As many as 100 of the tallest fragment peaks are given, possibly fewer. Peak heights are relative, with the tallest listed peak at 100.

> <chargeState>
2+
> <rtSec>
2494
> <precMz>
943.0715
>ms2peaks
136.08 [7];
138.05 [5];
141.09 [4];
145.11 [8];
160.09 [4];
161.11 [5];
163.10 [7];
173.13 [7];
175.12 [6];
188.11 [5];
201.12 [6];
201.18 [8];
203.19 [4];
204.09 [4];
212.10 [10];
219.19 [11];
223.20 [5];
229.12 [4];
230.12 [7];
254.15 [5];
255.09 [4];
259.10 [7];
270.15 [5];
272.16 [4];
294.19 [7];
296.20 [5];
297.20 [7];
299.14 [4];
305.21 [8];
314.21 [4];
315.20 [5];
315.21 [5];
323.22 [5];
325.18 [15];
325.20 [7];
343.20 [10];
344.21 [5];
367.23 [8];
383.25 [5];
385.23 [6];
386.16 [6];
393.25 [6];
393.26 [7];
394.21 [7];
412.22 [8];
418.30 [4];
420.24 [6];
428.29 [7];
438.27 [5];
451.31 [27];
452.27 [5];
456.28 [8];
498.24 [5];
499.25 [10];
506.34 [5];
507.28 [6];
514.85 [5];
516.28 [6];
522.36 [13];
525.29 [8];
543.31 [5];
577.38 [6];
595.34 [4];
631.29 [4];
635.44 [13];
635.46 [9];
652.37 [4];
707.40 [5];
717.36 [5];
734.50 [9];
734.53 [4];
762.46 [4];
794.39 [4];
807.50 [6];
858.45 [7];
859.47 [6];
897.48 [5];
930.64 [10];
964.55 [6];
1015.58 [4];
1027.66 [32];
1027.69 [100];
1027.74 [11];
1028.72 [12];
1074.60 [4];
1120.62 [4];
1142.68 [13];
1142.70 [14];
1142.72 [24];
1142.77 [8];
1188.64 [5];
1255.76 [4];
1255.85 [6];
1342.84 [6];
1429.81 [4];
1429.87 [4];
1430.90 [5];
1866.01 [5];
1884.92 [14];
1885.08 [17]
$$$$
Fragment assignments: y7+ = 1027.69, y1+ = 451.31, b4-H2O+ = 325.18, y8+ = 1142.70, y3+ = 635.44, y2+ = 522.36, b4+ = 343.20, b3-H2O+ = 212.10, y6+ = 930.64, y4+ = 734.50, b5+ = 456.28, cleaved tag = 305.21, b6-H2O+ = 525.29, b3+ = 230.12, b9+ = 858.45, PPVV internal = 393.25, y10+ = 1342.84, PVV internal = 296.20, b5-H2O+ = 438.27, PPVVL internal = 506.34, b6+ = 543.31, y11+ = 1429.87
Best hit: AASILSSLDPPVVLAK(itraq8)
Confidence in the match: high, 99%
Next best: n/a
Calculated monoisotopic mass: 1884.1239 Da | Error: +2.4 ppm | Matched intensity: 36% | From protein: Protein disulfide-isomerase (Ahy_A07g033739, A0A445C9Y8) | Protein's organism: Arachis hypogaea | Neutral mass: 1884.128 Da

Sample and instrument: The biological material was derived from Arachis hypogaea. Sample conditions: run type: fraction series; material: shell; extract: high-pH reversed-phase peptide fraction; itraq channels: mixed treatment conditions. Protease: trypsin. Analysis was carried out on TripleTOF 5600.